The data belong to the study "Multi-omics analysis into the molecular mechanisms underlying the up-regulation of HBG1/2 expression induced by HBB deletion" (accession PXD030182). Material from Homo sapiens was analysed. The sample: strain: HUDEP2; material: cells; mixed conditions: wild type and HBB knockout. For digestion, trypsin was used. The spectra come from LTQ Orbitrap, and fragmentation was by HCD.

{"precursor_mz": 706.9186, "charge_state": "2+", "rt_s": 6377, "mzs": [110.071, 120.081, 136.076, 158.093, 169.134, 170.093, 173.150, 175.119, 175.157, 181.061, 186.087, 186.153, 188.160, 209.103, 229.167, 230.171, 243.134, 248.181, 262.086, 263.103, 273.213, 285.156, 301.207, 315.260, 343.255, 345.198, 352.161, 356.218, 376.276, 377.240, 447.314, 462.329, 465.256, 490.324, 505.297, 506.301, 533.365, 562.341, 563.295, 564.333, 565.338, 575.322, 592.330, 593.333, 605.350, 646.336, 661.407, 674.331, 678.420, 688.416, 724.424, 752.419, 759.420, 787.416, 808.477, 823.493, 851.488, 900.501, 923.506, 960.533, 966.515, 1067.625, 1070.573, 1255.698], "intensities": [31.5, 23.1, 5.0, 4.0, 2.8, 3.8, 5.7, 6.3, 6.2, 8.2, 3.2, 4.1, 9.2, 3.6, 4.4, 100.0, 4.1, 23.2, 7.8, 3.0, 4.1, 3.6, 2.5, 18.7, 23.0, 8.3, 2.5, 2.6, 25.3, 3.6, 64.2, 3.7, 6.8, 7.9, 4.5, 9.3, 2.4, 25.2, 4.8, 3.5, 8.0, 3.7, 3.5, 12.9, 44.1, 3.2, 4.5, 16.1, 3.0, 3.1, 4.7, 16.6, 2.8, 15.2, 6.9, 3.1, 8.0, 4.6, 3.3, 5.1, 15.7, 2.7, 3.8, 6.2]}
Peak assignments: 230.171 is whole tag; 447.314 is y_2; 605.350 is b_3; 376.276 is y_1; 562.341 is y_3; 120.081 is imm(F); 343.255 is b_1; 315.260 is a_1; 752.419 is b_4; 966.515 is b_6; 851.488 is b_5; 490.324 is b_2; 808.477 is y_5; 724.424 is a_4; 661.407 is y_4; 1070.573 is y_7; 462.329 is a_2; 923.506 is y_6; 823.493 is a_5; 263.103 is int FD
Shortlist:
1. [+229.1629]-LFDFVN[+0.9840]AK[+229.1629] (prob. 90%)
Modifications: a TMT 6/10/11-plex tag on the N-terminus, deamidation on N6 and a TMT 6/10/11-plex tag on K8
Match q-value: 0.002
Protein's organism: Homo sapiens
Stretches of unproven order: none